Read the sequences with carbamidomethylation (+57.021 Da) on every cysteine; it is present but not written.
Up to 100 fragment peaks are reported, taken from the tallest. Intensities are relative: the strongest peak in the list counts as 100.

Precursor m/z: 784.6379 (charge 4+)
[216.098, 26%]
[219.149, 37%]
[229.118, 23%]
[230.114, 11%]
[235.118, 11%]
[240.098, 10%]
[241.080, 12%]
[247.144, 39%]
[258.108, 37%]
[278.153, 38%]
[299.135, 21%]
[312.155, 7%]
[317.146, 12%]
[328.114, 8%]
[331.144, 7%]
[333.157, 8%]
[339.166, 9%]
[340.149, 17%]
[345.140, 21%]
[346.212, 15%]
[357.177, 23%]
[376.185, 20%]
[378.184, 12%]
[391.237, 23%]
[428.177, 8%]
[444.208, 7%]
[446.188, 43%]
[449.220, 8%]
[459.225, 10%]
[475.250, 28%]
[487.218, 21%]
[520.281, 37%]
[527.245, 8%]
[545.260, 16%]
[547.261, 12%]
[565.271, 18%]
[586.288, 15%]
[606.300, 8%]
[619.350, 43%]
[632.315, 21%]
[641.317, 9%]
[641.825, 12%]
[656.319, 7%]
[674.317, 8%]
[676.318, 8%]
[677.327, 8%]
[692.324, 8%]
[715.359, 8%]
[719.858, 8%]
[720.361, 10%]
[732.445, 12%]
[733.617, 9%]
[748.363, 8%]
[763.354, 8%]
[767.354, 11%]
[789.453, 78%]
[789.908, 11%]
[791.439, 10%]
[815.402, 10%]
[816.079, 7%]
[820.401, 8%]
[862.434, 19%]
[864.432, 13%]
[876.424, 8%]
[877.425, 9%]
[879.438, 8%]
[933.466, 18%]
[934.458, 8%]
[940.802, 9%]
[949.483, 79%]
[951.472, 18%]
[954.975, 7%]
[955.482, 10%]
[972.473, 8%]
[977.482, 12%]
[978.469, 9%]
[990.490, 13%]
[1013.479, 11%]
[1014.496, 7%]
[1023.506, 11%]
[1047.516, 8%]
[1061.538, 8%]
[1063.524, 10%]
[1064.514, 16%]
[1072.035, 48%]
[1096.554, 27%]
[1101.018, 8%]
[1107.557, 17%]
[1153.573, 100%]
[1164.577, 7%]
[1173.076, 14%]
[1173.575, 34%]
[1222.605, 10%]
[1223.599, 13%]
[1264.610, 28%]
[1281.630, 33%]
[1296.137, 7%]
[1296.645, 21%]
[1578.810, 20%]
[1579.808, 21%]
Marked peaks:
278.153,y2
391.237,y3
520.281,y4
619.350,y5
789.453,y7
949.483,y8
475.250,y8++
1096.554,y9
1153.573,y10
1281.630,y11
641.317,y11++
1578.810,y14
789.908,y14++
954.975,y17++
1023.506,y18++
1072.035,y19++
1107.557,y20++
1173.076,y21++
1222.605,y22++
815.402,y22+++
1296.137,y23++
864.432,y23+++
317.146,b3
446.188,b4
545.260,b5
692.324,b6
1264.610,y11-NH3
632.315,y11-H2O++
1014.496,y18-H2O++
1063.524,y19-NH3++
1164.577,y21-NH3++
299.135,b3-H2O
428.177,b4-H2O
527.245,b5-H2O
674.317,b6-H2O
216.098,internal SQ
219.149,internal VF-CO
229.118,internal EV
230.114,internal QE-CO
235.118,internal PH
240.098,internal QE-H2O
247.144,internal VF
258.108,internal QE
331.144,internal CGI
333.157,internal QGF
339.166,internal QEV-H2O
345.140,internal SQE
346.212,internal VFV
357.177,internal QEV
376.185,internal EVF
378.184,internal FVM
444.208,internal SQEV
449.220,internal FVMA
565.271,internal PHSKD
641.825,y11++ iso1
955.482,y17++ iso1
1173.575,y21++ iso1
1296.645,y23++ iso1
1579.808,y14 iso1
Proposed sequence: TSQEVFVMAPHSKDPSIQGFCGIVEIMK (near certain)
PTMs: only the fixed ones; Calculated monoisotopic mass: 3134.5239 Da; Precursor mass error: -0.4 ppm; Bond coverage: 19 of 27; Source protein: Vitellogenin (NEMVEDRAFT_v1g205229, A7S177); Protein positions: 1014-1041; Protein's organism: Nematostella vectensis

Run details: In terms of species, the sample is from Nematostella vectensis. Cleavage enzyme: trypsin. Spectra were recorded on Q Exactive using HCD fragmentation.